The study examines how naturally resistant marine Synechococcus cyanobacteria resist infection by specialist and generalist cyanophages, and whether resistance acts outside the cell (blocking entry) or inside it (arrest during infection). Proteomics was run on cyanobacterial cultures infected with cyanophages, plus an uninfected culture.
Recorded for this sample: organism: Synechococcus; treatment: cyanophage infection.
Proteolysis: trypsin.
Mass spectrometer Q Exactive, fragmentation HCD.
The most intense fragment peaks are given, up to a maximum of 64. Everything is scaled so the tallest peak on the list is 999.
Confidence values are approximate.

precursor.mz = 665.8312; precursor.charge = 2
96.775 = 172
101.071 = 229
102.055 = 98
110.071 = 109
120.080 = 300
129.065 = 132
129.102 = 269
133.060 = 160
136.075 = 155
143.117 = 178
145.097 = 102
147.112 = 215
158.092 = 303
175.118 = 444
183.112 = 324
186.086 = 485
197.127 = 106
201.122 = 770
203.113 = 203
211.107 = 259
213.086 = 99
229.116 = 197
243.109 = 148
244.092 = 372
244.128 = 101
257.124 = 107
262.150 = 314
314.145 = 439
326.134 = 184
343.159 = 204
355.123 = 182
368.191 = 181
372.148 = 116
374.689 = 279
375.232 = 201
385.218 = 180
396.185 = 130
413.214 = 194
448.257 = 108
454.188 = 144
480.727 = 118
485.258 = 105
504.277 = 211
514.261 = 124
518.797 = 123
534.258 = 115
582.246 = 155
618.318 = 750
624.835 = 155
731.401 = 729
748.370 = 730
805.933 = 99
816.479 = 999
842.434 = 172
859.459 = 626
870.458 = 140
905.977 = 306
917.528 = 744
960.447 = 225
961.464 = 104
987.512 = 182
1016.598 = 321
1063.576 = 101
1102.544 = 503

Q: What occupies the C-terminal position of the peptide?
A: Arginine, written R.

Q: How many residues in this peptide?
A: It contains 11 residues.

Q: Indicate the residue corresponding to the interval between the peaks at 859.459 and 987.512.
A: The difference is 128.053, which corresponds to glutamine (Q), residue mass 128.059.

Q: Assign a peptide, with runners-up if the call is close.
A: EVDQQLNELSR [0.99]

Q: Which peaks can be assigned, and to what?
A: 101.071 is Q immonium, 102.055 is a1+, 158.092 is y1-NH3+, 175.118 is y1+, 201.122 is a2+, 211.107 is b2-H2O+, 229.116 is b2+, 262.150 is y2+, 326.134 is b3-H2O+, 343.159 is int. VDQ, 372.148 is int. DQQ, 375.232 is y3+, 454.188 is b4-H2O+, 485.258 is y8-H2O++, 504.277 is y4+, 582.246 is b5-H2O+, 618.318 is y5+, 731.401 is y6+, 842.434 is y7-NH3+, 859.459 is y7+, 987.512 is y8+, 1102.544 is y9+

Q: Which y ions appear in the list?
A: y1, y2, y3, y4, y5, y6, y7, y8 and y9.

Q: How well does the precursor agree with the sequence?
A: The m/z calculates to 665.8335, so the error is -3.5 ppm.

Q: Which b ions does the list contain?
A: b2.

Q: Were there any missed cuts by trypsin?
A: None present.